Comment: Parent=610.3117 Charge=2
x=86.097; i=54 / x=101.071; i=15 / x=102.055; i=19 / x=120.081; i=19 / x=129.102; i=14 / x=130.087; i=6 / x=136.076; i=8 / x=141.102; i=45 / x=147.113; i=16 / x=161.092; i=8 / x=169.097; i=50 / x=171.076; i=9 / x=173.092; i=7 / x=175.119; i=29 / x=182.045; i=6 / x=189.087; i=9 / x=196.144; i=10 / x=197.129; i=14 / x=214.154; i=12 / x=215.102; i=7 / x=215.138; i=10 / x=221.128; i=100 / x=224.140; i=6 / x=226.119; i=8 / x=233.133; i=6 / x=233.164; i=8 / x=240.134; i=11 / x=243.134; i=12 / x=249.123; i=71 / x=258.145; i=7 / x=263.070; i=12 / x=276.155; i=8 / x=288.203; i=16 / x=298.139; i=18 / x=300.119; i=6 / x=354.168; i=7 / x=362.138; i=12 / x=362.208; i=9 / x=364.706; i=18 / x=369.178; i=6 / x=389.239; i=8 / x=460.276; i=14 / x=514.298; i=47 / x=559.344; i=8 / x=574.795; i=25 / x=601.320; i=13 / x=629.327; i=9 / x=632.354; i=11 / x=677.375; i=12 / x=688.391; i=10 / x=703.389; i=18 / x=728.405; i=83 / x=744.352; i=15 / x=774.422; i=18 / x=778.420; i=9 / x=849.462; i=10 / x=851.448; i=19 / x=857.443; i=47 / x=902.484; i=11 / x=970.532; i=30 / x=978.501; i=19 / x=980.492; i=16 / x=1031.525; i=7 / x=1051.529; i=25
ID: APAEYEVALEK
ID confidence: 0.99
Formula: C55H86N12O19; Calculated monoisotopic mass: 1218.6132 Da; Explained intensity: 32%; Backbone bonds with an ion: 10 of 10; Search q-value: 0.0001; Species: Myxococcus xanthus
Peak identities: 147.11 = y1, 276.16 = y2, 389.24 = y3, 460.28 = y4, 559.34 = y5, 688.39 = y6, 851.45 = y7, 980.49 = y8, 1051.53 = y9, 574.80 = y10²⁺, 169.10 = b2, 240.13 = b3, 369.18 = b4, 129.10 = y1-H2O, 130.09 = y1-NH3, 258.15 = y2-H2O, 141.10 = a2, 298.14 = int PAE, 86.10 = imm L/I, 102.06 = imm E, 136.08 = imm Y
Probable co-eluting peptide: TFIEPQQSIR [z=2] - 175.12 = y1, 249.12 = b2, 288.20 = y2, 362.21 = b3, 728.41 = y6, 857.44 = y7, 970.53 = y8

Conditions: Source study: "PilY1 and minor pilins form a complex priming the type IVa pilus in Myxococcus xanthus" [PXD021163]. Source organism: Myxococcus xanthus DK 1622. Digestion enzyme: trypsin. The instrument in this experiment was Q Exactive.